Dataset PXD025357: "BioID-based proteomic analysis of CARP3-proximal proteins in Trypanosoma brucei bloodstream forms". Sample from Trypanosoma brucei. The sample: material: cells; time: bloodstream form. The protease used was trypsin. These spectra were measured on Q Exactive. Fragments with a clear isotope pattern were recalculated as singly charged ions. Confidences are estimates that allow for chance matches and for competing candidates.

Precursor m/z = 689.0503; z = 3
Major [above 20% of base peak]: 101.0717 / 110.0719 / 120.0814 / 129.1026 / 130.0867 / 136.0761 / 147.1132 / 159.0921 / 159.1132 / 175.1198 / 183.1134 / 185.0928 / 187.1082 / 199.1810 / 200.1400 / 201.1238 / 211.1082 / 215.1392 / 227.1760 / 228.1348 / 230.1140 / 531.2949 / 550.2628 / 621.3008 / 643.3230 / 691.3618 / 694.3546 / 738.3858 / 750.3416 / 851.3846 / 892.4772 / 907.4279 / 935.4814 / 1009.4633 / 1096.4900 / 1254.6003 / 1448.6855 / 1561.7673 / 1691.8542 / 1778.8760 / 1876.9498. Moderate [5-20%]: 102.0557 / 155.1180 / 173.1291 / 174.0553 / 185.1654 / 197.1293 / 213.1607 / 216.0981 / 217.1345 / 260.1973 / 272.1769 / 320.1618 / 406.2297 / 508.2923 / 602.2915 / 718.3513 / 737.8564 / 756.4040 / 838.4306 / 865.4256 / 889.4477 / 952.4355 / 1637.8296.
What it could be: {"ILEDHETHLNLYTLLLK": "low"}
Measured neutral mass: 2064.129 Da
Marked peaks: [(199.1810, "a2"), (129.1026, "y1-H2O"), (147.1132, "y1"), (136.0761, "Imm-Y"), (110.0719, "Imm-H"), (130.0867, "y1-NH3"), (1561.7673, "b13-H2O"), (227.1760, "b2"), (260.1973, "y2"), (838.4306, "b14-NH3++"), (102.0557, "Imm-E")]